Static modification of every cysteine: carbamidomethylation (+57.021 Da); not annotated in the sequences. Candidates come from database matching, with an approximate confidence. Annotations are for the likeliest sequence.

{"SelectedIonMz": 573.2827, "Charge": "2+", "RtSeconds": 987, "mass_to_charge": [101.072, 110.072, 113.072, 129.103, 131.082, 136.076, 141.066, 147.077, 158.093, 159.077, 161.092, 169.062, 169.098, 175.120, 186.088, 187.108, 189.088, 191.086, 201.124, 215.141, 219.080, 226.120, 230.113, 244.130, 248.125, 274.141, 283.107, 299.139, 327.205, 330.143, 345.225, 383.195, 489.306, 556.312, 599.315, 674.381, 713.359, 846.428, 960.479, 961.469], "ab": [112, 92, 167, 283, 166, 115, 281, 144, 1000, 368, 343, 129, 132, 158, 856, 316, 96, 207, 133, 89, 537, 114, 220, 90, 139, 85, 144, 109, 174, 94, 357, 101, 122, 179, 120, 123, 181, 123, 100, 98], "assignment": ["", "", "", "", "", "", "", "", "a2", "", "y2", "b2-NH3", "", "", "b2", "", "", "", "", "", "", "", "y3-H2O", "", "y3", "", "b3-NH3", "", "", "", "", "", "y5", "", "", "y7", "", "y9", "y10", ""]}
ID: NANGDANKISAA (confidence 0.99)
Calculated mass: 1144.5473 Da
Precursor mass error: +3.1 ppm
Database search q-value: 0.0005
Source protein: dynamin GTPase (AXG93_1838s1110, A0A176WGT2)
Organism: Marchantia polymorpha
Order not shown by the fragments: N1-A2, G4-D5, A6-N7, K8-I9

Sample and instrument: The sample was taken from Marchantia polymorpha. enzyme=trypsin. Instrument used: Q Exactive. Fragmentation used: HCD.